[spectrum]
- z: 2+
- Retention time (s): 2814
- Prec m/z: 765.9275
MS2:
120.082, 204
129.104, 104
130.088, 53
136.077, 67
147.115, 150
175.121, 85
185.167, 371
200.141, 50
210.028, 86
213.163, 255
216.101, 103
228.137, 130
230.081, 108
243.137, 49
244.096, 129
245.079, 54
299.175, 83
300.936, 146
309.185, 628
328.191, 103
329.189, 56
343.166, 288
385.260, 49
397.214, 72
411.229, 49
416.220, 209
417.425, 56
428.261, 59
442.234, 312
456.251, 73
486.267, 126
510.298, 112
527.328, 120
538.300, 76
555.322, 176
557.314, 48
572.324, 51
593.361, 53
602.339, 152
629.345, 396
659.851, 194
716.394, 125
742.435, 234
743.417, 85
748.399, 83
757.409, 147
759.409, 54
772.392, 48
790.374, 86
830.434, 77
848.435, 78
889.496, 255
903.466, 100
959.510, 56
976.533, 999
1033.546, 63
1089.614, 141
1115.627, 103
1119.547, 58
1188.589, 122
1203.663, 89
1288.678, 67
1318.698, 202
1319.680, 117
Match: VLDNISFIGRPGDK - 99%
Formula: C68H111N19O21
Theoretical neutral mass: 1529.8202 Da
Matched intensity: 66%
Backbone bonds with an ion: 11 of 13
Protein: ATP-binding cassette domain-containing protein (KII88_06350, A0AB35G047)
Protein's organism: Leuconostoc gelidum
Measured neutral mass: 1529.840 Da
Order taken from the database: P11-D13
Peak labels:
- 120.082: imm(F)
- 129.104: y1-H2O+
- 130.088: y1-NH3+
- 147.115: y1+
- 185.167: a2+
- 200.141: int NI-CO
- 213.163: b2+
- 228.137: int NI
- 230.081: int DN
- 328.191: b3+
- 343.166: int LDN
- 416.220: y4+
- 442.234: b4+
- 456.251: int LDNI
- 527.328: a5+
- 538.300: b5-NH3+
- 555.322: b5+
- 572.324: y5+
- 602.339: y11++
- 629.345: y6+
- 659.851: y12++
- 716.394: y13++
- 742.435: y7+
- 757.409: prec-NH3++
- 772.392: b7-NH3+
- 889.496: y8+
- 959.510: y9-NH3+
- 976.533: y9+
- 1089.614: y10+
- 1115.627: b10+
- 1203.663: y11+
- 1318.698: y12+

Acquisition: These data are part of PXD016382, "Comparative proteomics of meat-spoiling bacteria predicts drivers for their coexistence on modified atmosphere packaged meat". Sample conditions: material: bacterial cells; medium: meat simulation medium; time: exponential growth phase. Protease used: trypsin. Instrument = Q Exactive HF-X; fragmentation = HCD.